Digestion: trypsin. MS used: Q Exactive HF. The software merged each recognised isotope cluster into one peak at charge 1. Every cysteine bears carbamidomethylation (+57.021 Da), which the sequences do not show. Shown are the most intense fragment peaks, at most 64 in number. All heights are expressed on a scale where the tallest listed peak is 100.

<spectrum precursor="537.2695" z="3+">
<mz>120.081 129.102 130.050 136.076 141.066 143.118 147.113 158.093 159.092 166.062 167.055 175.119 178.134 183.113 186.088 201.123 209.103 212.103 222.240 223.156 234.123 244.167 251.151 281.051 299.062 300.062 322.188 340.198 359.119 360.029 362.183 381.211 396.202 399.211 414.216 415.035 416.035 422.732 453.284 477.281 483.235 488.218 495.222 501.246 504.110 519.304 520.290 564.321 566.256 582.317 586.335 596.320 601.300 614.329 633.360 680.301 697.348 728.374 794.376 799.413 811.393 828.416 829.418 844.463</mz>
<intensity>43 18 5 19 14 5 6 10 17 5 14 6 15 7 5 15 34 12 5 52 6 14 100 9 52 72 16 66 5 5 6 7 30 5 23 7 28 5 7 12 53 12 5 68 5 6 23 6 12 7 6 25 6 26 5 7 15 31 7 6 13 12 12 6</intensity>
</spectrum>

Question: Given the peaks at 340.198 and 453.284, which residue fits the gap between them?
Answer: The distance between the peaks is 113.086, which fits the residue mass of leucine or isoleucine (L/I), 113.084.

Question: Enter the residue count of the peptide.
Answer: It has 14 residues.

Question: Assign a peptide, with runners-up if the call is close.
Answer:
- HLYSLNANDEIHAL | high

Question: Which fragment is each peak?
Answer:
251.151: b2
501.246: b4
340.198: y3
483.235: b4-H2O
223.156: a2
209.103: int. HA
728.374: b6
396.202: b3-H2O
614.329: b5
596.320: b5-H2O
414.216: b3
136.076: immonium Y
322.188: y3-H2O
201.123: int. SL
697.348: y6
811.393: y7
158.093: int. NA-CO
453.284: y4
183.113: int. SL-H2O
794.376: y7-NH3
582.317: y5
586.335: a5
799.413: b7
564.321: y5-H2O
186.088: int. NA
359.119: int. NDE
495.222: int. DEIH

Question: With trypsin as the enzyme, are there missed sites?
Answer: No.

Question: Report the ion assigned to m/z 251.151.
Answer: Peak at m/z 251.151, assigned b2: the first 2 residues (HL), charge 1+.